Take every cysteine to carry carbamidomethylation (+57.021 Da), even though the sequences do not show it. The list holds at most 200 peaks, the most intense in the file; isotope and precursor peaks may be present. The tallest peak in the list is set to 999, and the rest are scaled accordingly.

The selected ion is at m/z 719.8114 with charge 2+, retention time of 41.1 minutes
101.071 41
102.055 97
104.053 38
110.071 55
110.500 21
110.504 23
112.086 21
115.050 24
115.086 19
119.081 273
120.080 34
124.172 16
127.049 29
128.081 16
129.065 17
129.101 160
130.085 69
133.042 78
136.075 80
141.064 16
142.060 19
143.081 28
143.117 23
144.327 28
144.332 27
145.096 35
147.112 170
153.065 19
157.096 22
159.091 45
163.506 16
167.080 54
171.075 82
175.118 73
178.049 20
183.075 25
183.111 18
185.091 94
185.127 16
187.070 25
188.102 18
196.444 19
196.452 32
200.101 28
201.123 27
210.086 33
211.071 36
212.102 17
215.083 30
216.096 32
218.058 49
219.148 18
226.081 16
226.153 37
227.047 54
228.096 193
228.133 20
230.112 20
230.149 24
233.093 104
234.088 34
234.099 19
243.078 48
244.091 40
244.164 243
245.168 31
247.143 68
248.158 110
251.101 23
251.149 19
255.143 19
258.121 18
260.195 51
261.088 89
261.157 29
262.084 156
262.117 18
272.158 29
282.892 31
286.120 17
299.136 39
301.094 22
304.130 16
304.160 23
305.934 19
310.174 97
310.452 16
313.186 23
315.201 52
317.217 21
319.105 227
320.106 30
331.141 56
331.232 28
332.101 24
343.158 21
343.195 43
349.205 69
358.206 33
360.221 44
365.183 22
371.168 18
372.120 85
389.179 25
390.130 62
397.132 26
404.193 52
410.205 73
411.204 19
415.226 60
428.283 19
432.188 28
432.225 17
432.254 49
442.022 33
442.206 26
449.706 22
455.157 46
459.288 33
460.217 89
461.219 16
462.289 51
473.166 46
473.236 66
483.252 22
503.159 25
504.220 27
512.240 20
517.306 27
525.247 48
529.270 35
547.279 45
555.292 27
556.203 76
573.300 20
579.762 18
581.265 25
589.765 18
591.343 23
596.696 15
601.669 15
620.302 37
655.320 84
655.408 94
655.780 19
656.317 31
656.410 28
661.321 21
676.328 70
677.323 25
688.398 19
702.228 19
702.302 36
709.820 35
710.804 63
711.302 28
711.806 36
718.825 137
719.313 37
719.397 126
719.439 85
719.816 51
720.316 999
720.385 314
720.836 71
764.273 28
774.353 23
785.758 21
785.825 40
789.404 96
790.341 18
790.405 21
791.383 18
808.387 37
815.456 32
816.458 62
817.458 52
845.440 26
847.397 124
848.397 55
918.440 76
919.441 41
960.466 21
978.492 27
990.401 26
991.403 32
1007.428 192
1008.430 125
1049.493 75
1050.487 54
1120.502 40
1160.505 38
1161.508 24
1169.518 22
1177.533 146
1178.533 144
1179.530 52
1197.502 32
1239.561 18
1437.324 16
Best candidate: TCGLCGNFNGNPK, probability 0.99
Molecular formula: C58H91N19O20S2
Calculated mass: 1437.6129 Da
Intensity explained: 26%
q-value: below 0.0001
Protein match: Fc gamma binding protein (FCGBP, A0A671TVG4)
Position in protein: 562-574
Species: Sparus aurata
Order not shown by the fragments: T1-C2, G6-F8
Fragment annotation:
  147.112 y1+ +K
  244.164 y2+ +P
  358.206 y3+ +N
  415.226 y4+ +G
  529.270 y5+ +N
  847.397 y8+ +GNF
  1007.428 y9+ +C
  504.220 y9++
  1120.502 y10+ +L
  1177.533 y11+ +G
  262.084 b2+ +TC
  319.105 b3+ +G
  432.188 b4+ +L
  129.101 y1-H2O+
  130.085 y1-NH3+
  226.153 y2-H2O+
  512.240 y5-NH3+
  990.401 y9-NH3+
  1160.505 y11-NH3+
  301.094 b3-H2O+
  234.088 a2+
  404.193 a4+
  710.804 parent-H2O++
  331.141 internal CGL
  332.101 internal CGN
  120.080 imm F
  133.042 imm C(cam)
  245.168 y2+ isotope
  320.106 b3+ isotope
  711.302 parent-H2O++ isotope
  711.806 parent-H2O++ 2nd isotope
  848.397 y8+ isotope
  991.403 y9-NH3+ isotope
  1008.430 y9+ isotope
  1161.508 y11-NH3+ isotope
  1178.533 y11+ isotope
  1179.530 y11+ 2nd isotope

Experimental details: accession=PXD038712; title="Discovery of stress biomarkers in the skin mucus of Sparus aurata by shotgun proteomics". organism=Sparus aurata. Sample conditions: material: skin mucus; treatment: repeated net-handling. Protease: trypsin. The data come from Q Exactive.